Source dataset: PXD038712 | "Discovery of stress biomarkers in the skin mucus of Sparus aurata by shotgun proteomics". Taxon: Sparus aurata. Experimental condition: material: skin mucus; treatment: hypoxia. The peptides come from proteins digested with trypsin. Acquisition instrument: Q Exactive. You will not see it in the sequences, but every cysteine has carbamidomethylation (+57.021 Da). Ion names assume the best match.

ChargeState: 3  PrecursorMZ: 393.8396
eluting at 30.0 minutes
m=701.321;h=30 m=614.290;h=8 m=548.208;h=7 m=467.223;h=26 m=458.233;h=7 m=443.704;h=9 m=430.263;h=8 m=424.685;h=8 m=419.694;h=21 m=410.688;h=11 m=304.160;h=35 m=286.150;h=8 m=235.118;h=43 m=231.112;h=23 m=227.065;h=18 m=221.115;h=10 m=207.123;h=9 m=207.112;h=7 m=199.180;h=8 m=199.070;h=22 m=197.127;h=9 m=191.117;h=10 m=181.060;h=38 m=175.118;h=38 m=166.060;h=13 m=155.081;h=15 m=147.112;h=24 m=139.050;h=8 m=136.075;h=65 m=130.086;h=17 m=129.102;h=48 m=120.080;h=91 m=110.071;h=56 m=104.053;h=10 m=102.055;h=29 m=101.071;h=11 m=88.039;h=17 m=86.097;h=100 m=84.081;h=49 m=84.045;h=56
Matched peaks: 120.080 immonium F, 136.075 immonium Y, 84.045 immonium E-H2O, 110.071 immonium H, 235.118 internal PH, 175.118 y1, 304.160 y2, 701.321 y5, 102.055 a1, 467.223 y3, 419.694 y6 2+, 227.065 b2-H2O, 88.039 immonium D, 410.688 y6-H2O 2+, 207.123 internal PH-CO, 286.150 y2-H2O, 614.290 y4, 548.208 b5-H2O
Shortlist:
1) EDPHSFYER, near certain, 99%
Molecular formula: C52H70N14O18 | Calculated monoisotopic mass: 1178.4993 Da | Error: -1.9 ppm | Cleavages seen: 6 of 8 | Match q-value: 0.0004 | Source protein: Cytoplasmic dynein 1 heavy chain 1 (DYNC1H1, A0A671V6I0) | Species: Sparus aurata